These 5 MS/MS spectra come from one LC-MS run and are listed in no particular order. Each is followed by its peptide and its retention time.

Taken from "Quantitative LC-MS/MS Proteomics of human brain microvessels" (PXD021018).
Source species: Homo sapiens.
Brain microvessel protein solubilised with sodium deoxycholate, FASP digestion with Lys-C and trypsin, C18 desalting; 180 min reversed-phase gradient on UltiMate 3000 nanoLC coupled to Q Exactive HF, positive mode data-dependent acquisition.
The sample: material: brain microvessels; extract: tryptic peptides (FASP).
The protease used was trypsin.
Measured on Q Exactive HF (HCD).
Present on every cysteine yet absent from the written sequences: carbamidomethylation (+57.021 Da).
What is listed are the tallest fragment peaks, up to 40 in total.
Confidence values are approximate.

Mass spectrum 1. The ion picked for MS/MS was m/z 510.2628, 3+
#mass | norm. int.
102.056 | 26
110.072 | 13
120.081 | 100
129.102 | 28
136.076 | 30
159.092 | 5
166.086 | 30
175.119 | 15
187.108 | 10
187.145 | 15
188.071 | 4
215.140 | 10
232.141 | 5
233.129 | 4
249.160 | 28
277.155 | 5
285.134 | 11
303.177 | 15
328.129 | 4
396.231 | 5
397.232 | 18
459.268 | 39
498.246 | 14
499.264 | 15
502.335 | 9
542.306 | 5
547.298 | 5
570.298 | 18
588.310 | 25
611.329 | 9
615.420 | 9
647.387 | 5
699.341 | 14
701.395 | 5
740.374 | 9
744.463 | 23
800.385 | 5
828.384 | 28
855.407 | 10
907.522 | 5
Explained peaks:
175.119  y1
232.141  y2
303.177  y3
459.268  y5
588.310  y6
701.395  y7
499.264  b4
570.298  b5
699.341  b6
828.384  b7
542.306  a5
800.385  a7
102.056  imm. E
Peptide: RDNLAEELEGVAGR
How sure: 99%
Close rivals: none
Retention time: 88.9 min

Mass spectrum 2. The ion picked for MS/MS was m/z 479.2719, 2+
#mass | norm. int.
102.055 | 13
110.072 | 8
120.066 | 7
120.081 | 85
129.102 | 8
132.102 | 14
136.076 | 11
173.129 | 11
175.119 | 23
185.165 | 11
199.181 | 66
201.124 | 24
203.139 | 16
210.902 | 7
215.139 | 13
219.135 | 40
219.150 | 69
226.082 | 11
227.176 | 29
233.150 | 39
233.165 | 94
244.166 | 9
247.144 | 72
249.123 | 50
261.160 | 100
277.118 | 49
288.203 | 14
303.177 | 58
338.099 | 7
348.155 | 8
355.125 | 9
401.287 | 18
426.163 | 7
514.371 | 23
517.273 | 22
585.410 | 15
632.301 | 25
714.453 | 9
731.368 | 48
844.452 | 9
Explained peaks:
175.119  y1
303.177  y2
517.273  y4
632.301  y5
731.368  y6
844.452  y7
227.176  b2
199.181  a2
Peptide: LLVDVDQR
How sure: 98%
Close rivals: none
Likely interfering peptide: ENEALLLR, charge 2, m/z 479.27; its peaks: y2 288.203, y3 401.287, y4 514.371, y5 585.410, y6 714.453
Retention time: 40.5 min

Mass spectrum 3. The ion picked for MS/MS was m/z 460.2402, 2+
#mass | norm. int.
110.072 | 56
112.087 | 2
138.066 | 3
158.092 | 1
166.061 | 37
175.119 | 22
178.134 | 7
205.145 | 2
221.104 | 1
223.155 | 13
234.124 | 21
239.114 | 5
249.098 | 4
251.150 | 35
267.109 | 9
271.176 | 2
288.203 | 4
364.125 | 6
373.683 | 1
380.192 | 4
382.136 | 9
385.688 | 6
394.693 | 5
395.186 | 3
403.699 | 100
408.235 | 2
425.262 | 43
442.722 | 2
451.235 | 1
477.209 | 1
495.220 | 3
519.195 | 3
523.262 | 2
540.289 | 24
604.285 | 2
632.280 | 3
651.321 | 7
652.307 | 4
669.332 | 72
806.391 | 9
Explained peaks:
175.119  y1
288.203  y2
425.262  y3
540.289  y4
669.332  y5
806.391  y6
403.699  y6^2
251.150  b2
380.192  b3
495.220  b4
632.280  b5
158.092  y1-NH3
271.176  y2-NH3
408.235  y3-NH3
523.262  y4-NH3
651.321  y5-H2O
652.307  y5-NH3
394.693  y6-H2O^2
395.186  y6-NH3^2
477.209  b4-H2O
223.155  a2
604.285  a5
451.235  p-H2O^2
239.114  int(HE-CO)
249.098  int(HE-H2O)
267.109  int(HE)
364.125  int(HED-H2O)
382.136  int(HED)
519.195  int(HEDH)
110.072  imm. H
112.087  imm. R-NH3
Peptide: IHEDHLR
How sure: 99%
Close rivals: none
Retention time: 12.2 min

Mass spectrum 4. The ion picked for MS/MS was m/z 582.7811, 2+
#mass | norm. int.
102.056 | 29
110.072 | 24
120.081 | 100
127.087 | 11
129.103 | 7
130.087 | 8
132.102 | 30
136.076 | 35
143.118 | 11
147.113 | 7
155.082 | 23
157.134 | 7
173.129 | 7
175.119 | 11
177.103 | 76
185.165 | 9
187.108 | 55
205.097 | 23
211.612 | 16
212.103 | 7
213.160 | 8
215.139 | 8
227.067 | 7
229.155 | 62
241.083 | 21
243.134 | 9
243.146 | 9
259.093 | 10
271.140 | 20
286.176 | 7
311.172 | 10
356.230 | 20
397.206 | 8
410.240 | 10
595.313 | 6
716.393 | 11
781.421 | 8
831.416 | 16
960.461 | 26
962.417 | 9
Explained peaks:
132.102  y1
716.393  y6
831.416  y7
960.461  y8
205.097  b2
962.417  b8
177.103  a2
102.056  imm. E
120.081  imm. F
Peptide: GFEDDRIEAL
How sure: 99%
Close rivals: none
Retention time: 89.6 min

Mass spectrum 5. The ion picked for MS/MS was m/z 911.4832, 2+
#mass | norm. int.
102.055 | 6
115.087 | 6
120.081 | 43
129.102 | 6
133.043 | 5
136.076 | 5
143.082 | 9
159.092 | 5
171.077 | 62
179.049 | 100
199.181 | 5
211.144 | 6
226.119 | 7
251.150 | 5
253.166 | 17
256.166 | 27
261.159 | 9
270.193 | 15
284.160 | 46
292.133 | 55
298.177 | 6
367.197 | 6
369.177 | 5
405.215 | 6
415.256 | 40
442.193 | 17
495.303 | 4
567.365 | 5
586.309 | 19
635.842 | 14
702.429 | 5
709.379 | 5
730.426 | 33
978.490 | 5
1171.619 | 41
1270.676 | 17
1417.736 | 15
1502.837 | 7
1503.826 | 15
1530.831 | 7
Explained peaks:
179.049  y1
292.133  y2
405.215  y3
270.193  b2
567.365  b5
730.426  b6
1171.619  b10
586.309  b10^2
1270.676  b11
635.842  b11^2
1417.736  b12
709.379  b12^2
1530.831  b13
253.166  b2-NH3
702.429  a6
1502.837  a13
211.144  int(PL)
226.119  int(PQ)
261.159  int(FL)
298.177  int(PLS)
442.193  int(PQTD)
120.081  imm. F
133.043  imm. C(cam)
136.076  imm. Y
Peptide: LRPLSYPQTDVFLIC
How sure: 99%
Close rivals: none
Retention time: 154.2 min